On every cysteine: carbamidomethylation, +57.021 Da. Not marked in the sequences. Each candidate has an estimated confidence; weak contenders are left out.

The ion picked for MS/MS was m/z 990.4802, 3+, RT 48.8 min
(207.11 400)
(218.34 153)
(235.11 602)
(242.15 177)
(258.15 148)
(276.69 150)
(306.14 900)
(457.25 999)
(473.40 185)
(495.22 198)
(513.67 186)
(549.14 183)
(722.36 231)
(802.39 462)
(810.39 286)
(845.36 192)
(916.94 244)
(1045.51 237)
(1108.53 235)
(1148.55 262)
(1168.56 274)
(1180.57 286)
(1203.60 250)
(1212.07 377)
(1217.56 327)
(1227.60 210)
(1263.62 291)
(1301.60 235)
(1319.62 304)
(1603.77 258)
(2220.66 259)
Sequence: YAAIQSGIM[+15.9949]LTVHAYTGDQM[+15.9949]TLDGPQR
ID confidence: uncertain, 40%
Lower-ranked matches: YAAIQSGIM[+15.9949]LTVH[+15.9949]AYTGDQMTLDGPQR, outside chance, 20%
Neutral mass: 2968.419 Da
Annotation (best match):
457.25  y4
1168.56  y21²⁺
1212.07  y22²⁺
235.11  b2
306.14  b3
207.11  a2
242.15  IQ internal
258.15  SGI internal

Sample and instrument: Organisms in this study: Anaerostipes caccae and Pseudoramibacter alactolyticus. Conditions of this sample: material: cells; time: mid-exponential phase. Protein digestion was performed with trypsin. Which instrument and fragmentation? Q Exactive and HCD.